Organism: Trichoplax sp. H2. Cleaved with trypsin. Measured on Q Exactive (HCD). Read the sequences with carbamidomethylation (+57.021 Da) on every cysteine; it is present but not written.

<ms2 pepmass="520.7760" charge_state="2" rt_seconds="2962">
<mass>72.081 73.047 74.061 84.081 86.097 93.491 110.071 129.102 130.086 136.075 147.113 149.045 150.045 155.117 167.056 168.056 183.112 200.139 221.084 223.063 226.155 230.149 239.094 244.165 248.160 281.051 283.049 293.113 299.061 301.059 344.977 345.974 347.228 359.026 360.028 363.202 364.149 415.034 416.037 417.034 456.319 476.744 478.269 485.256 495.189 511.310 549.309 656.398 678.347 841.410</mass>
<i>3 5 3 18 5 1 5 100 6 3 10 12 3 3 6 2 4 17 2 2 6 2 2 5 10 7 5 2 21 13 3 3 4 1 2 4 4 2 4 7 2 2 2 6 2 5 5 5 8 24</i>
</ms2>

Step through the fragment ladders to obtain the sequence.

The precursor at m/z 520.7760, charge 2+, has a neutral mass of 1039.537 Da.

Starting from water plus a proton (19.018), the y series reads from the C-terminus:
y1 147.113: +128.095 = K
y2 248.160: +101.047 = T
y3 347.228: +99.068 = V
y4 478.269: +131.041 = M
y5 549.309: +71.040 = A
y6 678.347: +129.038 = E
y7 841.410: +163.063 = Y
MH+ minus the last y ion: 199.13 = a gap (could be A + K, in either order)

Reading from the N-terminal end, the b series starts at a proton (1.007):
b2 200.139: +199.132 = a gap (could be A + K, in either order)
b3 363.202: +163.063 = Y

Putting the steps together: {199.132}YEAMVTK. This is not a full sequence.

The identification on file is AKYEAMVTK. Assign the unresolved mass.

199.132 = AK (calculated 199.132)
Its calculated mass is 1039.537 Da, and the precursor gives 1039.537.

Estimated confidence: confident
Marked peaks: 129.102 = y1-H2O, 841.410 = y7, 84.081 = immonium K-NH3, 200.139 = b2, 147.113 = y1, 248.160 = y2, 678.347 = y6, 485.256 = y8++, 130.086 = y1-NH3, 549.309 = y5, 347.228 = y3, 183.112 = b2-NH3, 364.149 = internal-YEA, 363.202 = b3, 136.075 = immonium Y, 72.081 = immonium V, 74.061 = immonium T, 478.269 = y4, 476.744 = y8-NH3++, 495.189 = internal-YEAM, 230.149 = y2-H2O